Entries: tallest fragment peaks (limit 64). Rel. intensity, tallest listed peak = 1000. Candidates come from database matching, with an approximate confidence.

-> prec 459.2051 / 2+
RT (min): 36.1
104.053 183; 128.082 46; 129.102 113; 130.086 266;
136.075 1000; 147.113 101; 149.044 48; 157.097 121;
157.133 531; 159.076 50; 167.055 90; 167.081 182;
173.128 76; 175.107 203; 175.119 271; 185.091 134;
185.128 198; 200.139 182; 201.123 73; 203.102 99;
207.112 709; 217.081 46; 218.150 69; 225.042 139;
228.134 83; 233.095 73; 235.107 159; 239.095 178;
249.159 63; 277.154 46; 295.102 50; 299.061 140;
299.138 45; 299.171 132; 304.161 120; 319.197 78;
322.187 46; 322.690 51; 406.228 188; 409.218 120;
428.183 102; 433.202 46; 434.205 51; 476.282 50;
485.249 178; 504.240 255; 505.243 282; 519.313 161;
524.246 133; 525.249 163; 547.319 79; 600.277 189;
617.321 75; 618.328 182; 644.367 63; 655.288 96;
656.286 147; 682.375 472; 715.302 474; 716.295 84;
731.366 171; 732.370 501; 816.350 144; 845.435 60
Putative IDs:
  TTDDYFR (0.99)
Modified residues: none; Chemical formula: C40H56N10O15; Error: +3.3 ppm; Explained intensity: 26%; Bond coverage: 6 of 6; Source protein: Fe2OG dioxygenase domain-containing protein (MARPO_0012s0126, A0A2R6XJD5); Taxon: Marchantia polymorpha
Peaks accounted for: 136.08 is Y immonium; 715.30 is y5; 175.12 is y1; 175.11 is a2; 600.28 is y4; 485.25 is y3; 816.35 is y6; 185.09 is b2-H2O; 203.10 is b2; 322.19 is y2

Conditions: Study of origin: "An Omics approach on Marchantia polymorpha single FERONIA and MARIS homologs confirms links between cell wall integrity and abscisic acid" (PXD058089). Origin (species): Marchantia polymorpha. The sample: run type: fraction series; material: thallus with rhizoids; pooled conditions: Tak-1, Tak-2, Mpfer-1, Mpmri-1; extract: strong cation exchange fractionation; fraction: SCX fraction 6. enzyme=trypsin. Acquisition details: instrument Q Exactive Plus, fragmentation HCD.